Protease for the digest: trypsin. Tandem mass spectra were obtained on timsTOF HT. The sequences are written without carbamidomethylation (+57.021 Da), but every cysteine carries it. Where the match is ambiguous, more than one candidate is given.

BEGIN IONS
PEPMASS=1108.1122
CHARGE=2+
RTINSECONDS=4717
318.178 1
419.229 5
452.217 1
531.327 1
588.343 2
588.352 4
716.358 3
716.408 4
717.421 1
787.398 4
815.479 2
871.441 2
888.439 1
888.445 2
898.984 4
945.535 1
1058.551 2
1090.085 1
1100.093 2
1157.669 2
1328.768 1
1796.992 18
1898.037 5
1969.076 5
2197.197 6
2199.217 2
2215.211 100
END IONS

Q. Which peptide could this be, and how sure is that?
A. FVATPEAATGLTLQVQGATLAR
Confidence in the match: very high
Other possibilities: n/a

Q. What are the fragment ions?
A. 318.178 (b3), 419.229 (b4), 531.327 (y5), 588.343 (y6), 716.358 (b7), 716.408 (y7), 787.398 (b8), 815.479 (y8), 888.445 (b9), 898.984 (y18^2), 1058.551 (b11), 1157.669 (y11), 1796.992 (y18), 1898.037 (y19), 1969.076 (y20), 2215.211 (precursor)

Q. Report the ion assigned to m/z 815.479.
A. The peak at m/z 815.479 belongs to y8, i.e. the last 8 residues (VQGATLAR), charge 1+.

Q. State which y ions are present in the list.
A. y5, y6, y7, y8, y11, y18, y19 and y20.

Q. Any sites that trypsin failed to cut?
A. No missed cleavages.

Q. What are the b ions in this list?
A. b3, b4, b7, b8, b9 and b11.